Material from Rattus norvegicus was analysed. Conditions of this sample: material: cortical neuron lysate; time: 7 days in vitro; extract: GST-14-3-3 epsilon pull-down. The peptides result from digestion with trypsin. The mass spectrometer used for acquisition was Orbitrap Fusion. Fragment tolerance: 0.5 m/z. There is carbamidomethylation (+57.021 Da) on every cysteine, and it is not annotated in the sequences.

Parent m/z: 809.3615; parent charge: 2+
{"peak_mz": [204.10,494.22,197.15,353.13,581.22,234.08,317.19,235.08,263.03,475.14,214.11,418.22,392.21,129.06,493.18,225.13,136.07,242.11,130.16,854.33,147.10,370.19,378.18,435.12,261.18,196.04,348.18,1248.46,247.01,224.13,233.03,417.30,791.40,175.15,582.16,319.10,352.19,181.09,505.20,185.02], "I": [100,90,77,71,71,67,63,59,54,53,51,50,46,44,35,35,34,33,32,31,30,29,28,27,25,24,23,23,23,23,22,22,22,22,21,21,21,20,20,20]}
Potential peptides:
1) QLQYCASADSPYSK [0.99]
PTMs: only the fixed ones
Calculated mass: 1616.7141 Da
Precursor mass error: -3.5 ppm
Share of listed intensity explained: 44%
Bonds covered: 7 of 13
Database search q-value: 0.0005
Precursor neutral mass: 1616.708 Da
Fragment assignments:
mz,ion
129.06,y1-H2O
136.07,imm(Y)
147.10,y1
214.11,a2
224.13,b2-H2O
225.13,b2-NH3
234.08,y2
242.11,b2
352.19,b3-H2O
353.13,b3-NH3
370.19,b3
494.22,y4
505.20,a4
581.22,y5
582.16,y5+i
854.33,y8
1248.46,y11